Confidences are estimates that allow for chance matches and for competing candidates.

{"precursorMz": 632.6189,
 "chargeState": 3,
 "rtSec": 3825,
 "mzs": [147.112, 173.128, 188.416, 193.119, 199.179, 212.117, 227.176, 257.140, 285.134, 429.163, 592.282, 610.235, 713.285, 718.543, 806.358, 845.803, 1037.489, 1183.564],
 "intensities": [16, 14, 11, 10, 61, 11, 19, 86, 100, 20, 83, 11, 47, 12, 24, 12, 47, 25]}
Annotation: 147.112: y1 +K; 1183.564: y10; 592.282: y10^2+; 806.358: y14^2+; 285.134: b2 +HF; 713.285: b6; 257.140: a2
Rank 1: HFPDTDPEFKDADSFK - 60%
Neutral mass: 1894.835 Da

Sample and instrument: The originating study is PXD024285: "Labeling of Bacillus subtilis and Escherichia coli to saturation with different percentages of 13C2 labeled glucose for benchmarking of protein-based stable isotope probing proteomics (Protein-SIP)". The study's record names Escherichia coli and Bacillus subtilis subsp. subtilis 6051-HGW. Conditions of this sample: strain: ATCC 6051; material: cells; medium: Bacillus minimal medium with glucose; treatment: glucose-2-13C labeling; dose: 0% 13C2 glucose (natural abundance). For digestion, trypsin was used. The instrument was Q Exactive Plus, and the fragmentation method was HCD.